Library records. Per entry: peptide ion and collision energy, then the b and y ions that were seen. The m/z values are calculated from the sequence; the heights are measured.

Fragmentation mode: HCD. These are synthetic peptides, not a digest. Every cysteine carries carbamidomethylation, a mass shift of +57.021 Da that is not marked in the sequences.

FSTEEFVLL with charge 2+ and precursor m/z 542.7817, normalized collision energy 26
132.10 86 y1
245.19 100 y2
741.31 43 b6
840.38 91 b7
953.46 17 b8

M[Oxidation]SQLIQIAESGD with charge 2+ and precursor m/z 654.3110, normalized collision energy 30
134.04 51 y1
191.07 55 y2
235.07 12 b2
278.10 100 y3
363.13 49 b3
407.14 17 y4
476.22 93 b4
478.18 44 y5
589.30 49 b5
591.26 20 y6
717.36 72 b6
719.32 14 y7
830.44 31 b7
901.48 16 b8
1030.52 13 b9

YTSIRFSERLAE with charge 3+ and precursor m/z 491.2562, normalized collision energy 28
148.06 2 y1
219.10 1 y2
265.12 7 b2
311.17 1 b5++
465.23 1 b4
488.28 1 y4
504.27 2 y8++
560.81 5 y9++
570.79 1 b9++
604.33 100 y10++
617.33 1 y5
621.34 1 b5
627.34 1 b10++
654.85 78 y11++
662.85 1 b11++
704.36 1 y6
768.40 1 b6
851.43 1 y7

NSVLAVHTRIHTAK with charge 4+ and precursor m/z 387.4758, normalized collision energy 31
147.11 22 y1
202.08 7 b2
218.15 13 y2
301.15 1 b3
319.20 16 y3
321.85 20 y8+++
354.88 16 y9+++
378.56 44 y10+++
413.75 24 y7++
416.25 50 y11+++
456.26 5 y4
482.28 71 y8++
485.27 8 b5
531.81 56 y9++
567.33 100 y10++
569.34 1 y5
623.87 39 y11++
725.44 1 y6
826.49 13 y7
963.55 7 y8

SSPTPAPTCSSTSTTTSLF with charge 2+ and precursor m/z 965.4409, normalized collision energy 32
166.09 32 y1
272.12 28 b3
279.17 39 y2
373.17 100 b4
541.26 67 b6
1073.46 42 b11
1174.50 30 b12
1261.54 20 b13

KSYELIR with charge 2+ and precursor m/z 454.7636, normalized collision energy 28
175.12 12 y1
216.13 5 b2
288.20 4 y2
347.20 1 y5++
379.20 1 b3
401.29 10 y3
508.24 1 b4
530.33 15 y4
621.32 2 b5
693.39 35 y5
734.41 3 b6
780.43 100 y6

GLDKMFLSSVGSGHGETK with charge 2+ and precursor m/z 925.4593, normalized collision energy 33
147.11 24 y1
171.11 13 b2
248.16 18 y2
286.14 12 b3
377.20 4 y3
414.23 20 b4
434.22 34 y4
545.28 76 b5
571.28 30 y5
628.30 28 y6
692.34 29 b6
715.34 19 y7
772.36 76 y8
782.89 15 y15++
805.43 25 b7
840.41 10 y16++
871.43 35 y9
892.46 10 b8
958.46 49 y10
1045.49 100 y11
1078.56 7 b10
1158.57 65 y12
1279.64 4 b13
1305.64 89 y13
1416.69 6 b14
1436.68 38 y14
1564.78 4 y15

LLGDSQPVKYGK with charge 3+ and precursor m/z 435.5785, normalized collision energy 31
147.11 17 y1
204.13 8 y2
227.18 16 b2
346.21 9 y6++
367.20 21 y3
399.22 2 b4
410.24 1 y7++
453.76 13 y8++
495.29 16 y4
511.27 9 y9++
539.78 60 y10++
594.36 4 y5
596.32 25 y11++
691.41 100 y6
906.50 4 y8
1078.55 2 y10

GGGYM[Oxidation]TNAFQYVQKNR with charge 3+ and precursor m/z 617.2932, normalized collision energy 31
115.05 9 b2
172.07 12 b3
175.12 11 y1
273.16 2 y4++
289.16 14 y2
322.70 6 y5++
335.14 13 b4
404.23 11 y6++
417.26 19 y3
468.26 9 y7++
482.17 6 b5
541.79 26 y8++
545.32 46 y4
577.31 32 y9++
583.22 1 b6
634.33 45 y10++
644.38 32 y5
684.85 100 y11++
758.37 65 y12++
768.30 3 b8
807.45 41 y6
839.90 4 y13++
868.41 9 y14++
915.37 2 b9
935.51 23 y7
1043.43 1 b10
1082.57 13 y8
1153.61 7 y9
1267.65 4 y10
1368.70 1 y11

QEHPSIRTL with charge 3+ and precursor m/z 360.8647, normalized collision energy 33
132.10 53 y1
233.15 8 y2
343.71 12 y6++
389.25 78 y3
395.17 5 b3
502.33 41 y4
589.37 76 y5
686.42 100 y6

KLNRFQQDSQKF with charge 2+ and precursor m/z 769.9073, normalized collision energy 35
166.09 4 y1
242.19 5 b2
294.18 75 y2
356.23 2 b3
394.23 3 b6++
422.24 4 y3
458.26 6 b7++
509.27 18 y4
512.33 18 b4
515.78 34 b8++
559.29 31 b9++
623.32 28 b10++
624.30 7 y5
649.32 3 y10++
659.40 14 b5
687.37 37 b11++
705.86 5 y11++
787.46 35 b6
915.52 26 b7
1027.48 3 y8
1030.54 100 b8
1117.57 33 b9
1245.63 49 b10
1297.63 4 y10